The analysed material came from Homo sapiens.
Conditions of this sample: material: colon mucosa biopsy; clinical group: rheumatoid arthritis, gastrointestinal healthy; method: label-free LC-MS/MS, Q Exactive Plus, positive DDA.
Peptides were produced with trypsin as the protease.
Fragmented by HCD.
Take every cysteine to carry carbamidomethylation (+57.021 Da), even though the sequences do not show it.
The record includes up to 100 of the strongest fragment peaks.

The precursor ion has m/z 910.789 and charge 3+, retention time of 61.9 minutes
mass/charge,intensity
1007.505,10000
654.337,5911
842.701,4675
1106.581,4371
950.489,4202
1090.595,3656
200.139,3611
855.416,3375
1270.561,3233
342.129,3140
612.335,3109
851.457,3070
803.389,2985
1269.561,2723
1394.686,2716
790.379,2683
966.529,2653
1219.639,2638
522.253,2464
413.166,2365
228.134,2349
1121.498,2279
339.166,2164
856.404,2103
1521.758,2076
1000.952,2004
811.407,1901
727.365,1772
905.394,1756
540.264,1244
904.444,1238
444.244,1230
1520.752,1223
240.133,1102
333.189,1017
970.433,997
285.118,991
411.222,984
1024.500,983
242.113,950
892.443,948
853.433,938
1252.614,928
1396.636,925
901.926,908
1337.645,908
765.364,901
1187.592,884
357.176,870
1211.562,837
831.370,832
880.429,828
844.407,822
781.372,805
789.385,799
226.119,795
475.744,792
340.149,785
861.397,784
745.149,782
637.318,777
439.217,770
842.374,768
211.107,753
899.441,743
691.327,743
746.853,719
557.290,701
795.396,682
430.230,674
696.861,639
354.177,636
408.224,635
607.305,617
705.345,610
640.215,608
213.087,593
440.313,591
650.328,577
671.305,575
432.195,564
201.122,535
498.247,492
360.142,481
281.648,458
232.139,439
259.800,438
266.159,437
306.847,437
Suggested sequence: QVEVTVHKGDECQLVGPAQPSHWK at M+1
Conf.: 0.90
Competing matches: nothing close
PTMs: only the fixed ones | Explained intensity: 37% | Protein: Plectin (PLEC, Q15149) | Position in protein: 954-977 | Organism: Homo sapiens | Observed mass: 2729.345 Da (M+1 peak) | Stretches of unproven order: Q1-V2, V4-T5, V6-Q13, A18-Q19, P20-H22, W23-K24
Fragment ions:
y2 333.189
y5 654.337
y7 853.433
y8 950.489
y8++ 475.744
y9 1007.505
y10 1106.581
y11 1219.639
b2 228.134
b3 357.176
b5 557.290
y5-NH3 637.318
y6-NH3 765.364
b2-NH3 211.107
b3-H2O 339.166
b3-NH3 340.149
b4-NH3 439.217
b5-NH3 540.264
b13-H2O++ 746.853
b14-H2O++ 803.389
a2 200.139
prec-H2O+++ 904.444
int. GPA 226.119
int. GPAQ 354.177